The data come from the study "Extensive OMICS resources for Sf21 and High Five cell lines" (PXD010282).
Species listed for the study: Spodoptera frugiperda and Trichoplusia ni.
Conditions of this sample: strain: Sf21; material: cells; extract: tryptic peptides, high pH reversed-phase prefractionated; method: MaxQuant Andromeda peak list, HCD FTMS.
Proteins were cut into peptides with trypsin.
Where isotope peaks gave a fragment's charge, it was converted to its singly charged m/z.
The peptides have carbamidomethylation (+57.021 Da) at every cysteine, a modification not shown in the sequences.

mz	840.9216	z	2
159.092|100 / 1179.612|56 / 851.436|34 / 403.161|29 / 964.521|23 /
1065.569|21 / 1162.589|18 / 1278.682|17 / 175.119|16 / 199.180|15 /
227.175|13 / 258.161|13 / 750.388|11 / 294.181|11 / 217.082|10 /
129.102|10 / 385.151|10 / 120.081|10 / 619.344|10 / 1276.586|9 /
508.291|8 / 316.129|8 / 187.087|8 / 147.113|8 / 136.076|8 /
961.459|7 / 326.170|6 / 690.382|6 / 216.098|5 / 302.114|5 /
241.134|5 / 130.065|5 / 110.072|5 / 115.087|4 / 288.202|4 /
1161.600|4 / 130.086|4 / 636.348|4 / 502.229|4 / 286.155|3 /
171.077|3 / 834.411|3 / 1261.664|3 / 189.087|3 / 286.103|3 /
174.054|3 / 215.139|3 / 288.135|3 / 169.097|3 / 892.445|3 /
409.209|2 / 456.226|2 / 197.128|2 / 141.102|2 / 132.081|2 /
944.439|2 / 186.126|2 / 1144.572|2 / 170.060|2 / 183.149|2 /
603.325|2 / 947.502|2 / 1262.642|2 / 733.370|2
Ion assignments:
imm. W 159.092
y(10) 1179.612
y(7) 851.436
b(3) 403.161
y(8) 964.521
y(9) 1065.569
y(10)-NH3 1162.589
y(11) 1278.682
y(1) 175.119
internal-WV-CO 258.161
y(6) 750.388
b(2) 217.082
b(3)-H2O 385.151
y(4) 508.291
imm. Y 136.076
internal-NT 216.098
internal-DW 302.114
y(2) 288.202
y(10)-H2O 1161.600
y(5) 636.348
b(4) 502.229
internal-WV 286.155
y(7)-NH3 834.411
y(11)-NH3 1261.664
a(2) 189.087
internal-TL 215.139
internal-TL-H2O 197.128
y(8)-NH3 947.502
y(6)-NH3 733.370
Best candidate: TDWVNTLTNQGYLR (0.99)
Mods: none | Chemical formula: C74H113N21O24 | Calculated mass: 1679.8267 Da | Precursor error: +1.1 ppm | Explained intensity: 70% | Neutral mass: 1679.829 Da | Residues whose order the peaks leave open: T1-D2, G11-Y12